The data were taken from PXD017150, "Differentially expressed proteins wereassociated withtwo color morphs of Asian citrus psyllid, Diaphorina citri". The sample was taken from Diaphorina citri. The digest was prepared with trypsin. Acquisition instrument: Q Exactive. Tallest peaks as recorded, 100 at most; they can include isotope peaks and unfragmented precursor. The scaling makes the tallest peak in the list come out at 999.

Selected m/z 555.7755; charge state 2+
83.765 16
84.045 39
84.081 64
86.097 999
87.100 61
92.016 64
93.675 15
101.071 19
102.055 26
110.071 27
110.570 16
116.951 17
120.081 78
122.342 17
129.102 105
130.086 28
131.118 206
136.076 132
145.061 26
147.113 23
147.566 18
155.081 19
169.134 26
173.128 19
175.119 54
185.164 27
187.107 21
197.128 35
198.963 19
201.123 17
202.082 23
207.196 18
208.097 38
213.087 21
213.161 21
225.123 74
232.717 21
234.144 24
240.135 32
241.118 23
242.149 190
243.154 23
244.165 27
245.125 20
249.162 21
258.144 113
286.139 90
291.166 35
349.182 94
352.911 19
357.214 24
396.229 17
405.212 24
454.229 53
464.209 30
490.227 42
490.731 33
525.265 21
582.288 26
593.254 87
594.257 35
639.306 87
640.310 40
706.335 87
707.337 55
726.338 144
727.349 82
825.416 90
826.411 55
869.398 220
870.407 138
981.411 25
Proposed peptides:
1. LQYLEDSSR (50%)
2. IQYLEDSSR (50%)
Precursor neutral mass: 1109.536 Da
Annotation, taking the likeliest candidate:
- 175.119: y1
- 349.182: y3
- 464.209: y4
- 593.254: y5
- 706.335: y6
- 869.398: y7
- 242.149: b2
- 405.212: b3
- 245.125: y2-NH3
- 490.227: y8-H2O²⁺
- 225.123: b2-NH3
- 84.045: immonium E-H2O
- 86.097: immonium L/I
- 101.071: immonium Q
- 102.055: immonium E
- 136.076: immonium Y
- 87.100: immonium L/I iso1
- 243.154: b2 iso1
- 490.731: y8-H2O²⁺ iso1
- 594.257: y5 iso1
- 707.337: y6 iso1
- 870.407: y7 iso1